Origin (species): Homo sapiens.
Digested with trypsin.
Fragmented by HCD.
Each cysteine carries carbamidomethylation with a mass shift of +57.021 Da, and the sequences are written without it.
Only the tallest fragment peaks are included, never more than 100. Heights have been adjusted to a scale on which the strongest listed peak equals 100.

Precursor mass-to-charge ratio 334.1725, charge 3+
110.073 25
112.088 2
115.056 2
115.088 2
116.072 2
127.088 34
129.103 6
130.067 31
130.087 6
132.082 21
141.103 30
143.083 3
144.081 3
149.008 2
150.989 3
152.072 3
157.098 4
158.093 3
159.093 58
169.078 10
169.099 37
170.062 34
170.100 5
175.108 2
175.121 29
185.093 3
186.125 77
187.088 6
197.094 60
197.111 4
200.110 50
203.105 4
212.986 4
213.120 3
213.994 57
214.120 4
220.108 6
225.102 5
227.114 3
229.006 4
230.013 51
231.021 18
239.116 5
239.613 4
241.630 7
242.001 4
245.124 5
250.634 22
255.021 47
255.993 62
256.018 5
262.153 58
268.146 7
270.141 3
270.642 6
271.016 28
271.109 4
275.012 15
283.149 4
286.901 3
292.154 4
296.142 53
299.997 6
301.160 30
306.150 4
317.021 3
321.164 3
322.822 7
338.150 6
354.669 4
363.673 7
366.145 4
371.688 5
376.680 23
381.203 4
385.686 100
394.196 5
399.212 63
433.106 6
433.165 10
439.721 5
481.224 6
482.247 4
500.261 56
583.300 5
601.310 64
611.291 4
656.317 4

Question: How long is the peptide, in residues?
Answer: 8 residues long.

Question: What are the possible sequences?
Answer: NVWTTHSR
Confidence: very strong

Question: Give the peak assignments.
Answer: 110.073 [H immonium], 112.088 [R-NH3 immonium], 158.093 [y1-NH3], 159.093 [W immonium], 175.108 [internal-TT-CO], 175.121 [y1], 185.093 [internal-TT-H2O], 186.125 [a2], 197.094 [b2-NH3], 200.110 [y3++], 203.105 [internal-TT], 214.120 [b2], 225.102 [internal-HS], 239.116 [internal-TH], 241.630 [y4-H2O++], 245.124 [y2-NH3], 250.634 [y4++], 262.153 [y2], 292.154 [y5-H2O++], 301.160 [y5++], 381.203 [y3-H2O], 385.686 [y6-NH3++], 394.196 [y6++], 399.212 [y3], 482.247 [y4-H2O], 500.261 [y4], 583.300 [y5-H2O], 601.310 [y5]

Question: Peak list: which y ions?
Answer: y1, y2, y3, y4, y5 and y6.

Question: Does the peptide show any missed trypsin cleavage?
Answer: No, none.

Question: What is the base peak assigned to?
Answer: For m/z 385.686, the assignment is y6-NH3++: the last 6 residues (WTTHSR), charge 2+ after loss of ammonia.

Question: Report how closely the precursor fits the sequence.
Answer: The theoretical value, m/z 334.1702, yields a relative error of +7.0 ppm.